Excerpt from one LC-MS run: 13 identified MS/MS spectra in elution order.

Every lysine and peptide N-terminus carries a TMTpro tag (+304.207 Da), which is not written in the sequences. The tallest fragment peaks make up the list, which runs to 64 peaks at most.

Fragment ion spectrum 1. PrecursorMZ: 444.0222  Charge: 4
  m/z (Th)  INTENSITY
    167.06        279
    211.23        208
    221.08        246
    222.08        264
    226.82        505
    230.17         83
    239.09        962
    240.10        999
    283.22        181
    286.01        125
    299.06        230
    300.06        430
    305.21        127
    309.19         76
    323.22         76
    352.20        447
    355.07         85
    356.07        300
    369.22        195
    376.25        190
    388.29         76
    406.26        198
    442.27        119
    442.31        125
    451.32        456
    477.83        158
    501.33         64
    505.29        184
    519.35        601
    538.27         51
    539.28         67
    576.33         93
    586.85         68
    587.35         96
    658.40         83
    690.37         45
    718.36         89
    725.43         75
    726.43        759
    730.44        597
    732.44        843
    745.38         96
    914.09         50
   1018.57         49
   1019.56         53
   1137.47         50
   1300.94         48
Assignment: AEANEAKK
Match confidence: fairly high, 90%
Intensity explained: 12% | Cleavages seen: 7 of 7 | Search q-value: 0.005 | Organism: Bdellovibrio bacteriovorus
Fragment annotation: 451.32 (y1), 442.31 (y2 2+), 477.83 (y3 2+), 376.25 (b1), 505.29 (b2), 576.33 (b3), 690.37 (b4), 305.21 (intact tag)

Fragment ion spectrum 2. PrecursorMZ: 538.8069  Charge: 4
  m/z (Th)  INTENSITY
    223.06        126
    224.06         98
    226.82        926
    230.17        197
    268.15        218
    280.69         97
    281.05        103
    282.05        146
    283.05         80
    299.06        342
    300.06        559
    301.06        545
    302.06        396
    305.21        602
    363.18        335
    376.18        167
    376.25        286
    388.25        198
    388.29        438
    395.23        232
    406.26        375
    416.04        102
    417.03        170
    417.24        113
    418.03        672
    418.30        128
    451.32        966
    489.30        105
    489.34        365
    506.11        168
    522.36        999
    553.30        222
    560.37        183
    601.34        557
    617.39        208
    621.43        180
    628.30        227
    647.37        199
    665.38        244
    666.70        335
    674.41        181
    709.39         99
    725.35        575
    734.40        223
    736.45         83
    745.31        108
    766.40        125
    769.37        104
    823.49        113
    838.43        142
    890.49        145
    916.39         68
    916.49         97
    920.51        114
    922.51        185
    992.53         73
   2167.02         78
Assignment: TM(ox)TDKQSDVAK
Match confidence: high, 99%
Intensity explained: 30% | Cleavages seen: 9 of 10 | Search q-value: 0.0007 | Organism: Bdellovibrio bacteriovorus
Fragment annotation: 451.32 (y1), 522.36 (y2), 621.43 (y3), 736.45 (y4), 823.49 (y5), 406.26 (b1), 553.30 (b2), 769.37 (b4), 601.34 (b5 2+), 665.38 (b6 2+), 766.40 (b8 2+), 305.21 (intact tag)

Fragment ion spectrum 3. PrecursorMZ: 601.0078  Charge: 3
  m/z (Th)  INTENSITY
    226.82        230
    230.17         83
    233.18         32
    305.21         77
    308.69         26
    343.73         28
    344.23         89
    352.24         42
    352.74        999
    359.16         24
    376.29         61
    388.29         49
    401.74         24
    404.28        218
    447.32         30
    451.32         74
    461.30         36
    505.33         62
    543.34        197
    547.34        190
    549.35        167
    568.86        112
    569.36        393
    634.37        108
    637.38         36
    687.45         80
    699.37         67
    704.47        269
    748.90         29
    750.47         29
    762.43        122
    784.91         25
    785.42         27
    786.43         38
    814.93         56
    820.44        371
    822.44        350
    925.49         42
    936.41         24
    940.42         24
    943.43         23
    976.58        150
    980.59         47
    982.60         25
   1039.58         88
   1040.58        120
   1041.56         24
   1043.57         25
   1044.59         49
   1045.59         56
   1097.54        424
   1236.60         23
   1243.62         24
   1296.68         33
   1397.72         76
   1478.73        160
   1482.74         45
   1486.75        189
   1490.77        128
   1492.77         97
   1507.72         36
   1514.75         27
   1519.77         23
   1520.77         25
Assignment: VTEQYGDPKR
Match confidence: high, 99%
Intensity explained: 42% | Cleavages seen: 6 of 9 | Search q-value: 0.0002 | Organism: Bdellovibrio bacteriovorus
Fragment annotation: 704.47 (y3), 352.74 (y3 2+), 1039.58 (y6), 1296.68 (y8), 1397.72 (y9), 699.37 (y9 2+), 404.28 (b1), 505.33 (b2), 634.37 (b3), 762.43 (b4), 925.49 (b5), 1097.54 (b7), 687.45 (y3-NH3), 344.23 (y3-NH3 2+), 401.74 (y4-NH3 2+), 376.29 (a1), 359.16 (int. TEQ), 305.21 (intact tag)

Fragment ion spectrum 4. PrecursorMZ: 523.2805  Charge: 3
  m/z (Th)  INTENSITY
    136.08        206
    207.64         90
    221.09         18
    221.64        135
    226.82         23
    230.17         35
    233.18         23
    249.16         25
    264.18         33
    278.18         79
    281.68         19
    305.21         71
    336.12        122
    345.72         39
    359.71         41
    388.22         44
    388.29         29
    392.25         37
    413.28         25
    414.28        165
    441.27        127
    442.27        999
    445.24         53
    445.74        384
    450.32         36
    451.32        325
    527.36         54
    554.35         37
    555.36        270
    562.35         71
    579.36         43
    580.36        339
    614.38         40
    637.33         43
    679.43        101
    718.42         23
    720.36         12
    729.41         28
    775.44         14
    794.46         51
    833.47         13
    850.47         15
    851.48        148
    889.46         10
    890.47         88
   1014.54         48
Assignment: SMNTTDYK
Match confidence: fairly high, 90%
Intensity explained: 16% | Cleavages seen: 5 of 7 | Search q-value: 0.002 | Organism: Bdellovibrio bacteriovorus
Fragment annotation: 451.32 (y1), 614.38 (y2), 729.41 (y3), 392.25 (b1), 637.33 (b3), 720.36 (b4-H2O), 136.08 (imm. Y), 305.21 (intact tag)
Further peaks fit a co-eluting peptide: HIYGDVEK [z=3] - 555.36 (b2), 580.36 (y2), 679.43 (y3), 718.42 (b3), 775.44 (b4), 794.46 (y4), 851.48 (y5), 890.47 (b5), 1014.54 (y6)

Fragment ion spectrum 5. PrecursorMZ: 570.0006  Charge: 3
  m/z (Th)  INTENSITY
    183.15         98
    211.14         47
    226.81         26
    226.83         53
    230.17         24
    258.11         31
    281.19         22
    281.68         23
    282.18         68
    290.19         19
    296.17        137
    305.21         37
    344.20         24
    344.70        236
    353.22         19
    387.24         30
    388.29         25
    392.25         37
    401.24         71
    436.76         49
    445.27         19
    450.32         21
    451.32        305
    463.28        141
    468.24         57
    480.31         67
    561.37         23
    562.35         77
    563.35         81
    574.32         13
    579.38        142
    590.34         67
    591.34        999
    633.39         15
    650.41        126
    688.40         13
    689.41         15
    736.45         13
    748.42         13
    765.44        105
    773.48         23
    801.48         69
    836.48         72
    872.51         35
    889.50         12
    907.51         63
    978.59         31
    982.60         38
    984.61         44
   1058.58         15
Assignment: SAQPLAADAQK
Match confidence: high, 99%
Intensity explained: 74% | Cleavages seen: 10 of 10 | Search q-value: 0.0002 | Organism: Bdellovibrio bacteriovorus
Fragment annotation: 451.32 (y1), 579.38 (y2), 290.19 (y2 2+), 650.41 (y3), 765.44 (y4), 836.48 (y5), 907.51 (y6), 392.25 (b1), 463.28 (b2), 591.34 (b3), 688.40 (b4), 801.48 (b5), 872.51 (b6), 1058.58 (b8), 561.37 (y2-H2O), 562.35 (y2-NH3), 281.68 (y2-NH3 2+), 633.39 (y3-NH3), 748.42 (y4-NH3), 889.50 (y6-H2O), 445.27 (b2-H2O), 574.32 (b3-NH3), 563.35 (a3), 773.48 (a5), 183.15 (int. PL-CO), 211.14 (int. PL), 258.11 (int. AAD), 282.18 (int. PLA), 353.22 (int. PLAA), 468.24 (int. PLAAD), 305.21 (intact tag)

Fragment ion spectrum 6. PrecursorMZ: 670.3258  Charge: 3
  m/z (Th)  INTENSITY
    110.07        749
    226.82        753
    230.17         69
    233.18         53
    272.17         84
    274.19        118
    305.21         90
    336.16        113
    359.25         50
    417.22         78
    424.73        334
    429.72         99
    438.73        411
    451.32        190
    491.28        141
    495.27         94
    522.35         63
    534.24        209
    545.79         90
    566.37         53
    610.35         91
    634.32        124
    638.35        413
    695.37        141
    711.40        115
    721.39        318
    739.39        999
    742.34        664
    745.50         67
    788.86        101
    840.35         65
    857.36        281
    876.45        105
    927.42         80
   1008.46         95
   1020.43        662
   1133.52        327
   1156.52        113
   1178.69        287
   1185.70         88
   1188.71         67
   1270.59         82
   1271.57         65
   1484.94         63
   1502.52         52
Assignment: EGFTHIYDAHNNMR
Match confidence: high, 99%
Intensity explained: 65% | Cleavages seen: 9 of 13 | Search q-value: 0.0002 | Organism: Bdellovibrio bacteriovorus
Fragment annotation: 534.24 (y4), 336.16 (y5 2+), 742.34 (y6), 857.36 (y7), 1020.43 (y8), 1133.52 (y9), 491.28 (b2), 638.35 (b3), 739.39 (b4), 876.45 (b5), 438.73 (b5 2+), 495.27 (b6 2+), 634.32 (b8 2+), 840.35 (y7-NH3), 721.39 (b4-H2O), 429.72 (b5-H2O 2+), 610.35 (a3), 711.40 (a4), 110.07 (imm. H), 305.21 (intact tag)

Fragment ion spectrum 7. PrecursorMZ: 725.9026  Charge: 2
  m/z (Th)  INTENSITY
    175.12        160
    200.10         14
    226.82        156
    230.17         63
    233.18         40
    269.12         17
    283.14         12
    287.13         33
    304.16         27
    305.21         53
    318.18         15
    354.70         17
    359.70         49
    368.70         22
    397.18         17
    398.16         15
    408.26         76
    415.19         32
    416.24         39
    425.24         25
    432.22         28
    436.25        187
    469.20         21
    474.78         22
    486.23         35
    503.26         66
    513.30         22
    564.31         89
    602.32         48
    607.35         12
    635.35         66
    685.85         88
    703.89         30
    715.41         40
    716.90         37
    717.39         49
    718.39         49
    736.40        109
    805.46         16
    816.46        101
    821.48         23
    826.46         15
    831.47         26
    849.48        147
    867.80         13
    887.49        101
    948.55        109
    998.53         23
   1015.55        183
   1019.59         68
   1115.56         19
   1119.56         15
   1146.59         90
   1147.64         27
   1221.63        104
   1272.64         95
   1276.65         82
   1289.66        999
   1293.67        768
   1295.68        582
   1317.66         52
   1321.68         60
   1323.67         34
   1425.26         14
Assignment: MQATLVAQER
Match confidence: high, 99%
Intensity explained: 35% | Cleavages seen: 9 of 9 | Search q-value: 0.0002 | Organism: Bdellovibrio bacteriovorus
Fragment annotation: 175.12 (y1), 304.16 (y2), 432.22 (y3), 503.26 (y4), 602.32 (y5), 715.41 (y6), 816.46 (y7), 887.49 (y8), 1015.55 (y9), 436.25 (b1), 564.31 (b2), 635.35 (b3), 736.40 (b4), 849.48 (b5), 948.55 (b6), 1019.59 (b7), 1147.64 (b8), 287.13 (y2-NH3), 415.19 (y3-NH3), 486.23 (y4-NH3), 998.53 (y9-NH3), 718.39 (b4-H2O), 831.47 (b5-H2O), 408.26 (a1), 607.35 (a3), 821.48 (a5), 716.90 (precursor-H2O 2+), 717.39 (precursor-NH3 2+), 305.21 (intact tag)

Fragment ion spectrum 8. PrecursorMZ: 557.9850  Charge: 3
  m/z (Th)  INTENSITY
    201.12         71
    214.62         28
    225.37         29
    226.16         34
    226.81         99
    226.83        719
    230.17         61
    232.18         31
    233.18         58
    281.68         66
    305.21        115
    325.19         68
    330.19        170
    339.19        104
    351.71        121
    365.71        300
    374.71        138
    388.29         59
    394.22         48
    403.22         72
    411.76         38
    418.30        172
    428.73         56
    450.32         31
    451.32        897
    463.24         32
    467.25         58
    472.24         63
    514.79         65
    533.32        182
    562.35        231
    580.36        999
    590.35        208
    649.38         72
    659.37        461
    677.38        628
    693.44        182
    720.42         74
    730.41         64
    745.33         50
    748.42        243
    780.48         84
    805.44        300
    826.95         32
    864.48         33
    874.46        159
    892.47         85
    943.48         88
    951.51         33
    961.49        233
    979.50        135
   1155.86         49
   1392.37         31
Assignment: LDGSAGSSLEK
Match confidence: high, 99%
Intensity explained: 68% | Cleavages seen: 10 of 10 | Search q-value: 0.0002 | Organism: Bdellovibrio bacteriovorus
Fragment annotation: 451.32 (y1), 226.16 (y1 2+), 580.36 (y2), 693.44 (y3), 780.48 (y4), 418.30 (b1), 533.32 (b2), 590.35 (b3), 677.38 (b4), 748.42 (b5), 805.44 (b6), 892.47 (b7), 979.50 (b8), 281.68 (y2-H2O 2+), 659.37 (b4-H2O), 730.41 (b5-H2O), 874.46 (b7-H2O), 961.49 (b8-H2O), 562.35 (a3), 649.38 (a4), 720.42 (a5), 864.48 (a7), 201.12 (int. SL), 305.21 (intact tag)

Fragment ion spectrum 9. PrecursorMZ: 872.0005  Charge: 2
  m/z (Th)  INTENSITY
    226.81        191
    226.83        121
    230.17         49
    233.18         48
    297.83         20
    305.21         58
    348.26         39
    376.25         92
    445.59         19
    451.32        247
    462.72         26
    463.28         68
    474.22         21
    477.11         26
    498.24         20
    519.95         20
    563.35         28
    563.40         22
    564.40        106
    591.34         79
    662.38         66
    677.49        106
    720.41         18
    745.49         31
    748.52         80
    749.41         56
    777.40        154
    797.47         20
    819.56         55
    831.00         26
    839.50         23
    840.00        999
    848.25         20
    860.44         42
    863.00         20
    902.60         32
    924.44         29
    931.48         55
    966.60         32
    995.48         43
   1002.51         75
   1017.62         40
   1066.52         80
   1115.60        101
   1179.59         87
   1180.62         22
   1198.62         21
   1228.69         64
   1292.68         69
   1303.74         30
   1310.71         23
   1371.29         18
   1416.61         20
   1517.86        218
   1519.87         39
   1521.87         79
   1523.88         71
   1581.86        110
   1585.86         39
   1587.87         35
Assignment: ASQADM(ox)AALIK
Match confidence: high, 99%
Intensity explained: 68% | Cleavages seen: 10 of 10 | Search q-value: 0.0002 | Organism: Bdellovibrio bacteriovorus
Fragment annotation: 451.32 (y1), 564.40 (y2), 677.49 (y3), 748.52 (y4), 819.56 (y5), 966.60 (y6), 376.25 (b1), 463.28 (b2), 591.34 (b3), 662.38 (b4), 777.40 (b5), 924.44 (b6), 995.48 (b7), 1066.52 (b8), 1179.59 (b9), 1292.68 (b10), 902.60 (y6-CH4SO), 1017.62 (y7-CH4SO), 1303.74 (y10-CH4SO), 860.44 (b6-CH4SO), 931.48 (b7-CH4SO), 1002.51 (b8-CH4SO), 1115.60 (b9-CH4SO), 1228.69 (b10-CH4SO), 348.26 (a1), 563.35 (a3), 749.41 (a5), 840.00 (precursor-CH4SO 2+), 305.21 (intact tag)

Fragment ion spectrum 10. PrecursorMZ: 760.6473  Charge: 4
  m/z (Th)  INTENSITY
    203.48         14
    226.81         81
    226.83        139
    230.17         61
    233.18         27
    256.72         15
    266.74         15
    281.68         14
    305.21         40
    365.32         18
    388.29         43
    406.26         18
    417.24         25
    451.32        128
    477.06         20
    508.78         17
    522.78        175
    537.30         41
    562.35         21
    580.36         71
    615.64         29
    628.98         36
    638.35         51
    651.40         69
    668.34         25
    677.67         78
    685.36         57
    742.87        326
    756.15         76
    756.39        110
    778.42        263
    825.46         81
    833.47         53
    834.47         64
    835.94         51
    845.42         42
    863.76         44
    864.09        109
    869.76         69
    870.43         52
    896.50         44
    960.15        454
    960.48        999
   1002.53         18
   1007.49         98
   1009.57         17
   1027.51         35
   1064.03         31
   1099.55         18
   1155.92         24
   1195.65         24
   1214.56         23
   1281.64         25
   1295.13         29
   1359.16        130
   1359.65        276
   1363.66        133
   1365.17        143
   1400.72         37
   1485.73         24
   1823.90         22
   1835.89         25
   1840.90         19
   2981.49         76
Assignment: TMTSYRPVEDGFRGELASSAEK
Match confidence: high, 99%
Intensity explained: 41% | Cleavages seen: 13 of 21 | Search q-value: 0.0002 | Organism: Bdellovibrio bacteriovorus
Fragment annotation: 451.32 (y1), 580.36 (y2), 651.40 (y3), 825.46 (y5), 896.50 (y6), 1009.57 (y7), 1195.65 (y9), 778.42 (y12 2+), 835.94 (y13 2+), 406.26 (b1), 537.30 (b2), 638.35 (b3), 522.78 (b6 2+), 685.36 (b9 2+), 742.87 (b10 2+), 615.64 (b13 3+), 677.67 (b15 3+), 1295.13 (b21 2+), 863.76 (b21 3+), 562.35 (y2-H2O), 281.68 (y2-H2O 2+), 870.43 (b5-H2O), 1027.51 (b6-NH3), 1007.49 (b15-NH3 2+), 1064.03 (b16-NH3 2+), 1099.55 (b17-NH3 2+), 756.15 (precursor-H2O 4+), 756.39 (precursor-NH3 4+), 305.21 (intact tag), 864.09 (b21 3+ 13C)

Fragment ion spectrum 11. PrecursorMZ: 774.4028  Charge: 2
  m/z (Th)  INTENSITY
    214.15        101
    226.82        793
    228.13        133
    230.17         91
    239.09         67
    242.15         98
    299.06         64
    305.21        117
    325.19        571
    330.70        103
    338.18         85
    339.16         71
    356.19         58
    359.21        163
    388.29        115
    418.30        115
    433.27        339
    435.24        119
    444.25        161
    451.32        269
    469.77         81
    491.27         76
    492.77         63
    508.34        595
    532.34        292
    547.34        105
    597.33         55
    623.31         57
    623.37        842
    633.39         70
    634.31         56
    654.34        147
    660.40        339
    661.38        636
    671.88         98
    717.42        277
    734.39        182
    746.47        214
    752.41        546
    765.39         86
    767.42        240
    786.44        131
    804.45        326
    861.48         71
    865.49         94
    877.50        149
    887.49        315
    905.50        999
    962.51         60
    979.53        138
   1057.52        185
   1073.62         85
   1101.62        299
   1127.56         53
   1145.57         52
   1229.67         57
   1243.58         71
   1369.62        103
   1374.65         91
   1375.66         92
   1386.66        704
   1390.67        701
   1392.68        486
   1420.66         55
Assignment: GEYLFSGSVER
Match confidence: fairly high, 90%
Intensity explained: 7% | Cleavages seen: 5 of 10 | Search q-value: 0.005 | Organism: Bdellovibrio bacteriovorus
Fragment annotation: 634.31 (y6), 1057.52 (y9), 491.27 (b2), 654.34 (b3), 767.42 (b4), 1145.57 (b8), 1127.56 (b8-H2O), 765.39 (precursor-H2O 2+), 305.21 (intact tag)

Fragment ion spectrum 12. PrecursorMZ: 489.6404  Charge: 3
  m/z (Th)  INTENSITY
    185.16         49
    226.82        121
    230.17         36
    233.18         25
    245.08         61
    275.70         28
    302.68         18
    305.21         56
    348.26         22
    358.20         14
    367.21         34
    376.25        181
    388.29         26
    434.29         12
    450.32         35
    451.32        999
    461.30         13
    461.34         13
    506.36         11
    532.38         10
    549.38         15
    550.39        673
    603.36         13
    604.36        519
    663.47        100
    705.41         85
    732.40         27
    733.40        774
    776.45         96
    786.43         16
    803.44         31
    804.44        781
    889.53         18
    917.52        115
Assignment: ALDEALVK
Match confidence: high, 99%
Intensity explained: 91% | Cleavages seen: 6 of 7 | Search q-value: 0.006 | Organism: Bdellovibrio bacteriovorus
Fragment annotation: 451.32 (y1), 550.39 (y2), 275.70 (y2 2+), 663.47 (y3), 376.25 (b1), 604.36 (b3), 733.40 (b4), 804.44 (b5), 917.52 (b6), 434.29 (y1-NH3), 532.38 (y2-H2O), 786.43 (b5-H2O), 348.26 (a1), 461.34 (a2), 705.41 (a4), 776.45 (a5), 889.53 (a6), 245.08 (int. DE), 305.21 (intact tag)

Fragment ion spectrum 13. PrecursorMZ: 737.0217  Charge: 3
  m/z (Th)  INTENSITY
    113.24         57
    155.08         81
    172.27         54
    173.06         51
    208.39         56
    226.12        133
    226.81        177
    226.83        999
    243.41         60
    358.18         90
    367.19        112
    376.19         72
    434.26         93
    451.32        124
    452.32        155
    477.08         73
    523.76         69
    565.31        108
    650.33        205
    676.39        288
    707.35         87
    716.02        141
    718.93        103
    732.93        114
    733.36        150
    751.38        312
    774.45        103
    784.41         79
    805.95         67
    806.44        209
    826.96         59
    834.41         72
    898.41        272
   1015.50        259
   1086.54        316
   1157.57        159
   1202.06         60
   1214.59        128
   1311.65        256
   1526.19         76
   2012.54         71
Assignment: ETDTM(ox)PGAAGSSWYFLR
Match confidence: high, 99%
Intensity explained: 40% | Cleavages seen: 9 of 16 | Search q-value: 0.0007 | Organism: Bdellovibrio bacteriovorus
Fragment annotation: 784.41 (y5), 1015.50 (y8), 1086.54 (y9), 1157.57 (y10), 1214.59 (y11), 1311.65 (y12), 434.26 (b1), 650.33 (b3), 751.38 (b4), 898.41 (b5), 733.36 (b4-H2O), 834.41 (b5-CH4SO), 226.12 (int. PGA)

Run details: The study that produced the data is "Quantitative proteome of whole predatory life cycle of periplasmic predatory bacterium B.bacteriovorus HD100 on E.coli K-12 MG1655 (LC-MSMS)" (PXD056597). Source organism: Bdellovibrio bacteriovorus HD100. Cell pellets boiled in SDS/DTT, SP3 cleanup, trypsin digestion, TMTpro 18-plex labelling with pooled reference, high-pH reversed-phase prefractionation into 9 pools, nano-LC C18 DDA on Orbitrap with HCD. Conditions of this sample: strain: HD100 and K-12 MG1655; material: cell pellet; genotype: wild type; medium: Ca/HEPES buffer. Digest: trypsin. Instrument of acquisition: Orbitrap Fusion Lumos.